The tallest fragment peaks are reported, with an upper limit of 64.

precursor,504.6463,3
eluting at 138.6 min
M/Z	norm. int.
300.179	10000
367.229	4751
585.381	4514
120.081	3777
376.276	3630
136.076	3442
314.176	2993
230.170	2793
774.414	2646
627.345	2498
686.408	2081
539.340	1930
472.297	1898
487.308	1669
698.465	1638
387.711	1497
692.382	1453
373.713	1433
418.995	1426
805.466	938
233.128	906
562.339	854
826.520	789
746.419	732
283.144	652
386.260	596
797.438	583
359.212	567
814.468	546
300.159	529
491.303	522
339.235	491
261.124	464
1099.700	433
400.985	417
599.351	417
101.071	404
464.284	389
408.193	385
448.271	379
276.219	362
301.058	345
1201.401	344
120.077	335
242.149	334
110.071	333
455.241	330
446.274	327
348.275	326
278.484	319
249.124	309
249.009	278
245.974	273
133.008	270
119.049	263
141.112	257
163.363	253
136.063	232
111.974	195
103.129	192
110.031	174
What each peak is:
- imm Q, 101.071
- imm F, 120.081
- imm Y, 136.076
- whole tag, 230.170
- b_1, 359.212
- y_1, 376.276
- y_5++, 464.284
- b_2, 472.297
- y_2, 539.340
- b_3, 585.381
- y_3, 686.408
- b_4, 698.465
- y_4-NH3, 797.438
- y_4, 814.468
- b_5, 826.520
Best match: (+229.16)-ELLIQFYK(+229.16) 99%
Mods: a TMT 6/10/11-plex tag on the N-terminus and a TMT 6/10/11-plex tag on K8
Error: +0.4 ppm
Explained intensity: 39%
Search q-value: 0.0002
Neutral mass: 1510.917 Da
Order not shown by the fragments: none

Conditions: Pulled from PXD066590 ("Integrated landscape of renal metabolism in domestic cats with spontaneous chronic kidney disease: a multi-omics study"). Organism(s): Felis catus. Experimental condition: material: kidney medulla. enzyme=trypsin. The mass spectrometer was Orbitrap Fusion Lumos.